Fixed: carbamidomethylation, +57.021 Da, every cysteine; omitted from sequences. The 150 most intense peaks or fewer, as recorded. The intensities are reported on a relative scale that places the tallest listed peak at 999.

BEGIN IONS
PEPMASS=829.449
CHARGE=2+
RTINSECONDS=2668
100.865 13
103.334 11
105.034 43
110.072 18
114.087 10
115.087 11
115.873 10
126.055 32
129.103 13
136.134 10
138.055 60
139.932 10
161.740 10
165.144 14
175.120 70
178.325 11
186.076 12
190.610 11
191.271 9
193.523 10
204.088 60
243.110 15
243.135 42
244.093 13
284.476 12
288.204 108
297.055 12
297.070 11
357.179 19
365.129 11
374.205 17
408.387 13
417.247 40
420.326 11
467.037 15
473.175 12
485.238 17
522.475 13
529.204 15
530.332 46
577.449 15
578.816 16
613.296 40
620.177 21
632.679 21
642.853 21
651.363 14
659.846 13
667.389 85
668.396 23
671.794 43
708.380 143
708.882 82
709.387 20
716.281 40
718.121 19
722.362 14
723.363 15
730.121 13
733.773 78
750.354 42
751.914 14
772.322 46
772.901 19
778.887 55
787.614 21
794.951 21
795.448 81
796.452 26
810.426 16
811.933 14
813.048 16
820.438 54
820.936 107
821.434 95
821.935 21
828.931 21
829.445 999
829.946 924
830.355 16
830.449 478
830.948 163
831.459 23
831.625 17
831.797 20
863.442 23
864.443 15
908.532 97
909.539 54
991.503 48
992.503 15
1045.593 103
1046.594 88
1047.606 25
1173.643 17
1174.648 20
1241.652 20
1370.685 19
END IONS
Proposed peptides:
1. IENQQHLQHLELR (99%)
Elemental formula: C71H116N24O22 | Calculated monoisotopic mass: 1656.8696 Da | Cleavages seen: 12 of 12 | Protein's organism: Homo sapiens | Residues the ladder does not order: none
Interpreted peaks: p^2+ 829.45, p^2+ isotope 829.95, p^2+ 2nd isotope 830.45, p^2+ 3rd isotope 830.95, y11^2+ 708.38, y2 288.20, p-NH3^2+ 820.94, y8 1045.59, y7 908.53, p-NH3^2+ isotope 821.43, y8 isotope 1046.59, y5 667.39, y11^2+ isotope 708.88, y6 795.45, y1 175.12, p-H2O^2+ 820.44, y7 isotope 909.54, b8 991.50, y4 530.33, b6 750.35, b2 243.14, y3 417.25, b5 613.30, y6 isotope 796.45, y8 2nd isotope 1047.61, b7 863.44, y5 isotope 668.40, p-NH3^2+ 2nd isotope 821.94, y10-NH3^2+ 642.85, y9 isotope 1174.65, b10 1241.65, y11^2+ 2nd isotope 709.39, y12^2+ 772.90, b3 357.18, b11 1370.69, immonium H 110.07, y9 1173.64, b4 485.24, y9-NH3^2+ 578.82, b7 isotope 864.44, b8 isotope 992.50, int. NQ 243.11, y10^2+ 651.36, a6 722.36, int. EN 244.09

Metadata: Sample origin: Homo sapiens. Sample details: strain: SH-SY5Y; material: cells; genotype: tetracycline-inducible TrkA expression, induced; treatment: NGF, unstimulated control (SILAC mix); method: Q Exactive, triple SILAC labelling; extract: TrkA interactome pull-down; silac time points: 0, 5, 10 min. Frag. method: HCD.